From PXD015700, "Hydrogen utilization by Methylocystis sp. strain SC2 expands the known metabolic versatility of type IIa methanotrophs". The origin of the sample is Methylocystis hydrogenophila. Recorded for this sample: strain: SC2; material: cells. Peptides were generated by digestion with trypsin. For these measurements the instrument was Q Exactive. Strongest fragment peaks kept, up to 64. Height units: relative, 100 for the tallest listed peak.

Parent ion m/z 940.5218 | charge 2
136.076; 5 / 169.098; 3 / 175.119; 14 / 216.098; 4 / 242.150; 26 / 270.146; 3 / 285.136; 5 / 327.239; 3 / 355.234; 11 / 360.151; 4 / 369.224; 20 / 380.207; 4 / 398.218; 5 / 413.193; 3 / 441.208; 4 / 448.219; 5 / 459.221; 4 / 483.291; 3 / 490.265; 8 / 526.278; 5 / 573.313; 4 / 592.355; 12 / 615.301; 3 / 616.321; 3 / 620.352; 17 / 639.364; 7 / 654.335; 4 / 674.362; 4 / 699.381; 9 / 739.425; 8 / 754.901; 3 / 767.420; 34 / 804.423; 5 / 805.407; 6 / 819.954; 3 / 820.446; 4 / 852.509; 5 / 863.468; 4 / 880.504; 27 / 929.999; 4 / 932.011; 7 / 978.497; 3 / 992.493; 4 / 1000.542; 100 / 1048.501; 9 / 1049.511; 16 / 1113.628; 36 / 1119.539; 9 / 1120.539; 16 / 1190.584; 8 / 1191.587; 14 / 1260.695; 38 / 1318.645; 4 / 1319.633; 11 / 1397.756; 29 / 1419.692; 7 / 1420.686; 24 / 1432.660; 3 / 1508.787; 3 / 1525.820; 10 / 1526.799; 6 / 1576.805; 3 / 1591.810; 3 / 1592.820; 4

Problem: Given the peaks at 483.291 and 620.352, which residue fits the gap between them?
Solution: The match is histidine (H): gap 137.061, residue mass 137.059.

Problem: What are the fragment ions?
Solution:
175.119,y1
242.150,b3
285.136,internal HF
327.239,a4
355.234,b4
398.218,internal HFI
413.193,internal QHF
483.291,b5
490.265,y4
526.278,internal LQHF
592.355,a6
620.352,b6
699.381,y12 2+
739.425,a7
754.901,y13-NH3 2+
767.420,b7
804.423,y7
819.954,y14 2+
852.509,a8
880.504,b8
932.011,prec-NH3 2+
1000.542,y9
1113.628,y10
1260.695,y11
1397.756,y12
1508.787,y13-NH3
1525.820,y13

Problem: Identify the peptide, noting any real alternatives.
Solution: GAILQHFIPVTVNSVER, firm, 99%

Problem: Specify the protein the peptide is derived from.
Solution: Cytochrome c domain-containing protein (EHO51_13280, A0A3G8M8G8, Methylocystis rosea), residues 426 to 442.

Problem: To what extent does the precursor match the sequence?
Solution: The theoretical value, m/z 940.5231, yields a relative error of -1.3 ppm.

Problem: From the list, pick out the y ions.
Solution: y1, y4, y7, y9, y10, y11, y12, y13 and y14.

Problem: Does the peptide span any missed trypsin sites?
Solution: None present.